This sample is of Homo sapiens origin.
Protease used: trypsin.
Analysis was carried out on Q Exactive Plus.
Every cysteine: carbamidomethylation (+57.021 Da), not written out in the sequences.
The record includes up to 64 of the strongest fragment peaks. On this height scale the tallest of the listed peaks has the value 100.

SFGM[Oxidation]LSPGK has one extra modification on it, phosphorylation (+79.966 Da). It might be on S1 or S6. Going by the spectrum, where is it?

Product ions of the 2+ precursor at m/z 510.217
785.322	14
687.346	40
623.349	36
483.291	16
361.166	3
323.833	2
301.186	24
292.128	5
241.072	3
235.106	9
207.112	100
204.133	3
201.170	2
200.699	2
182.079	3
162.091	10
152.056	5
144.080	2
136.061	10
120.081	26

A fit to b2 at 235.106, b3 at 292.128 and y7 at 785.322 is obtained with S6 and not with S1. The site of modification is S6; the peptide is SFGM[Oxidation]LS[Phospho]PGK.

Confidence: secure
Annotated peaks: a2 at 207.112 | y7-H3PO4 at 687.346 | immonium F at 120.081 | y3 at 301.186 | y5-H3PO4 at 483.291 | y7 at 785.322 | b2 at 235.106 | b3 at 292.128 | y2 at 204.133